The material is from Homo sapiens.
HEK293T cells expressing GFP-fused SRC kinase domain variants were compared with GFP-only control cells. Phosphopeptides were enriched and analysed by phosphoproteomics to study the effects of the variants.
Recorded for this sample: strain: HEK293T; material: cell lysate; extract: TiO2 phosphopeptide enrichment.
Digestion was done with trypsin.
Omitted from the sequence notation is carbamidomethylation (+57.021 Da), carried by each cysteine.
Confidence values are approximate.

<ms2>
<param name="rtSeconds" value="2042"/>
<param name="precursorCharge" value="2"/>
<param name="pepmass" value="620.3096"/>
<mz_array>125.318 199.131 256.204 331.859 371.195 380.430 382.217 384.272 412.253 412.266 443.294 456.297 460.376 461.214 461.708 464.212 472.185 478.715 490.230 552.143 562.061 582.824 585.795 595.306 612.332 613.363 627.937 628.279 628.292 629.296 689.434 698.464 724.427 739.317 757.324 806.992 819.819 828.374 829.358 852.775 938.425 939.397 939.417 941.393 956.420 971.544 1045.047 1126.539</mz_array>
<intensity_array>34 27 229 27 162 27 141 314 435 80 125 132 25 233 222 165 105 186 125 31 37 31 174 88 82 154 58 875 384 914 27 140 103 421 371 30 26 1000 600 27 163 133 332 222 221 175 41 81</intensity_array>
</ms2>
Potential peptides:
* LGIQAEPLY(ph)R [firm, 99%]
Elemental formula: C53H87N14O18P
Calculated monoisotopic mass: 1238.6060 Da
Error: -1.1 ppm
Intensity explained: 39%
Backbone bonds with an ion: 5 of 9
Observed mass: 1238.605 Da
Marked peaks:
828.374,y6
412.253,b4
739.317,y5-H2O
628.292,y4
757.324,y5
256.204,a3
956.420,y7
478.715,y7(2+)
938.425,y7-H2O
939.397,y7-NH3
595.306,b6-NH3
612.332,b6
1126.539,y9